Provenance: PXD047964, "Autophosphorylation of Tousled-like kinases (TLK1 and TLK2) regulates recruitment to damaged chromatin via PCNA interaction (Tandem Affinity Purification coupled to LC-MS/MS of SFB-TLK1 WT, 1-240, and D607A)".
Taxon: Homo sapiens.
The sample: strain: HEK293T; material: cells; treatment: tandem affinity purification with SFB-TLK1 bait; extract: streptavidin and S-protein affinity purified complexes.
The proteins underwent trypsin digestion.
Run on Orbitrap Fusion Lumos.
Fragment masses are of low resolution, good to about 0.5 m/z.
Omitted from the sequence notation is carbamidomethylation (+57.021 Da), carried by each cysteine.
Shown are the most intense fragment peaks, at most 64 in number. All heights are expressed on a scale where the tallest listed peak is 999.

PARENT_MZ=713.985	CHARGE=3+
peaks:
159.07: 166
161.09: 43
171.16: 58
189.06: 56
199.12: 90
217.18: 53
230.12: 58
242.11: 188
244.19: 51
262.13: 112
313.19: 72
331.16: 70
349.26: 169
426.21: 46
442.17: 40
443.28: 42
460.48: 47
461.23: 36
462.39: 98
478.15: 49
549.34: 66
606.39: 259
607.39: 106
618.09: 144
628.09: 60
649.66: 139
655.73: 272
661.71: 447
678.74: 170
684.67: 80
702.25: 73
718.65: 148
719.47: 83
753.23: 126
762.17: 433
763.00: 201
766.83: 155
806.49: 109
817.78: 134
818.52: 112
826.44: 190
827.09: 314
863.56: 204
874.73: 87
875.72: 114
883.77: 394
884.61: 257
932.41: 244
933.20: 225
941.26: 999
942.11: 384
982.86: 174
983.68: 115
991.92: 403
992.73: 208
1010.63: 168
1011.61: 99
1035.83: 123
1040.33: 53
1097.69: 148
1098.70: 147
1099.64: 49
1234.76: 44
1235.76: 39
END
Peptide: ASTNN(deam)ESSNHSFGSLGSLSDK
Certainty: 0.55
Could also be: ASTN(deam)NESSNHSFGSLGSLSDK (confidence 0.25); ASTNNESSN(deam)HSFGSLGSLSDK (confidence 0.20)
The peaks do not settle the modification site.
Annotated peaks, taking the likeliest candidate: 159.07 -> b2 | 242.11 -> b3-18 | 244.19 -> y2-18 | 262.13 -> y2 | 331.16 -> y3-18 | 349.26 -> y3 | 461.23 -> a5 | 462.39 -> y4 | 606.39 -> y6 | 607.39 -> y6 M+1 | 618.09 -> y12^2 | 661.71 -> y19^3 | 718.65 -> y14^2 | 719.47 -> y7 | 762.17 -> y15^2 | 806.49 -> y8 | 826.44 -> y16^2 | 863.56 -> y9 | 883.77 -> y17^2 | 941.26 -> y18^2 | 991.92 -> y19^2 | 1010.63 -> y10 | 1011.61 -> y10 M+1 | 1097.69 -> y11 | 1234.76 -> y12 | 1235.76 -> y12 M+1